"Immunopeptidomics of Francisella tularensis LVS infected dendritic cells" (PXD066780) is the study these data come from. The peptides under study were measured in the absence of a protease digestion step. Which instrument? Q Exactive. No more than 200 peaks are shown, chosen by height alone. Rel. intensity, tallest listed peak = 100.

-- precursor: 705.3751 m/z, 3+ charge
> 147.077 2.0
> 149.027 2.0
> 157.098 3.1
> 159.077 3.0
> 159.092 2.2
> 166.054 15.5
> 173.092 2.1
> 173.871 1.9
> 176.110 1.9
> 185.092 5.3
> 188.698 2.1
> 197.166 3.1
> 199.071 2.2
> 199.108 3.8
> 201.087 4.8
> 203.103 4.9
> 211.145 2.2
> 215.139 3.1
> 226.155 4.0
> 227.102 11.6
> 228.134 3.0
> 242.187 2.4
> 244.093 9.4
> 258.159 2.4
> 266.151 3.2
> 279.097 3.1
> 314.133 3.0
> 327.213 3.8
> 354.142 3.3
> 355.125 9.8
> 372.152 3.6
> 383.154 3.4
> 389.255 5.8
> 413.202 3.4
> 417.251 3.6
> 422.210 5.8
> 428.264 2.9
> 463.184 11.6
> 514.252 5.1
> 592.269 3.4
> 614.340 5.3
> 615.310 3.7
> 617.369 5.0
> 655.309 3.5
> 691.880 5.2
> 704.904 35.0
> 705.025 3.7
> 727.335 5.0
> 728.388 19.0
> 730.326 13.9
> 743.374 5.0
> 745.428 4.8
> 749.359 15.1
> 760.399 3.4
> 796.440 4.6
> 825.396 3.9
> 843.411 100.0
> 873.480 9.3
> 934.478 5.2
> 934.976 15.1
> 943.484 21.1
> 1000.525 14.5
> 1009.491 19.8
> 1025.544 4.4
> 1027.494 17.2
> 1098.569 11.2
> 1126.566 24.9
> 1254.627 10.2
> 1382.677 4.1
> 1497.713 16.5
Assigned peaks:
| m/z | ion |
|---|---|
| 843.411 | b7 |
| 1126.566 | b10 |
| 943.484 | b16^2 |
| 1009.491 | b9-H2O |
| 728.388 | b6 |
| 1027.494 | b9 |
| 1497.713 | b13 |
| 934.976 | b16-NH3^2 |
| 749.359 | b13^2 |
| 1098.569 | a10 |
| 1254.627 | b11 |
| 244.093 | int. QD |
| 389.255 | int. IKF |
| 422.210 | b7^2 |
| 185.092 | int. PS |
| 614.340 | b5 |
| 934.478 | b16-H2O^2 |
| 514.252 | b9^2 |
| 1382.677 | b12 |
| 825.396 | b7-H2O |
| 327.213 | b3 |
| 372.152 | int. QQD |
| 655.309 | int. PSVQQD |
| 413.202 | b7-H2O^2 |
| 157.098 | int. PS-CO |
| 228.134 | int. VQ |
| 428.264 | b4 |
| 258.159 | int. RT |
| 242.187 | int. IK |
| 211.145 | y2-H2O |
| 159.092 | W immonium |
Candidate sequences:
1. IGRTWNDPSVQQDIKFLP: confident, 99%
PTMs: none
Elemental formula: C96H148N26O28
Calculated monoisotopic mass: 2113.0956 Da
Explained intensity: 61%
Bond coverage: 11 of 17
Stretches of unproven order: I1-R3, P8-S9, I14-F16, L17-P18